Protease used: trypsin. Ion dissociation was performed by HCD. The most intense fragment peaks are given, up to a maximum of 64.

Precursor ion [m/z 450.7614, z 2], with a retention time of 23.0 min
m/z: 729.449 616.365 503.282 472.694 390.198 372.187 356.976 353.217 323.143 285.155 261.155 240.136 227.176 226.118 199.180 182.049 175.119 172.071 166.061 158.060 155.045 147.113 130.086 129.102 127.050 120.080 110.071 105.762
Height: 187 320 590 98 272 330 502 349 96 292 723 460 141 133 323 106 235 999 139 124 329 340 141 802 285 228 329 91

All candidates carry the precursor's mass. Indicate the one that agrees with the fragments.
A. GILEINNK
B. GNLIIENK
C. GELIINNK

Which one? B, GNLIIENK. Matched fragment ions of the b and y series: 2 for A, 8 for B and 2 for C.

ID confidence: confident, 99%
Fragment annotation: y1+ 147.113, y2+ 261.155, y3+ 390.198, y4+ 503.282, y5+ 616.365, y6+ 729.449, b2+ 172.071, b3+ 285.155, y1-H2O+ 129.102, y1-NH3+ 130.086, y3-H2O+ 372.187, b2-NH3+ 155.045, int. LI-CO 199.180, int. LI 227.176